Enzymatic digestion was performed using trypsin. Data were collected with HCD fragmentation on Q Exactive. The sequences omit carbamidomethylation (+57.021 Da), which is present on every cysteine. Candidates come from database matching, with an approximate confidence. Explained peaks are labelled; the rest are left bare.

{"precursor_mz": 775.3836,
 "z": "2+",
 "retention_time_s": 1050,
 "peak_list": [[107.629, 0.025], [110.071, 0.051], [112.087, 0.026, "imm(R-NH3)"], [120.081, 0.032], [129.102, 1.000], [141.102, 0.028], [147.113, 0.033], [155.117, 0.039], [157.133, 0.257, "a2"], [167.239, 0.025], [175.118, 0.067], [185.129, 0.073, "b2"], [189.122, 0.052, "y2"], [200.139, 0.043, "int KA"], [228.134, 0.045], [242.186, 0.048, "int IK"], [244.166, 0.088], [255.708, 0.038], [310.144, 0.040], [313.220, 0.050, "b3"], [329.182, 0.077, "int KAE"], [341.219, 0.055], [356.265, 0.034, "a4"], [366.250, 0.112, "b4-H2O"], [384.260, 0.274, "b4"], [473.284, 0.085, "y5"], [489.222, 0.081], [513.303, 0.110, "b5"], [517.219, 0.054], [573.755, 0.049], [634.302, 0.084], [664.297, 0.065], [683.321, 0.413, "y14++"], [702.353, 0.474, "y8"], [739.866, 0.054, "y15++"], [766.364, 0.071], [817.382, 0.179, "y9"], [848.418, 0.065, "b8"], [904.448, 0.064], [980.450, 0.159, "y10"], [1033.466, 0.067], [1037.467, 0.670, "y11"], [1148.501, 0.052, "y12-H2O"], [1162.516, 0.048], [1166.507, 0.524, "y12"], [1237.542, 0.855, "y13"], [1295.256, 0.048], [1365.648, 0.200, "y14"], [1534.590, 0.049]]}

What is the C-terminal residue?
V = valine.

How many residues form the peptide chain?
16 residues.

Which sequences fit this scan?
AIKAEGYDGGDRGAAV 0.99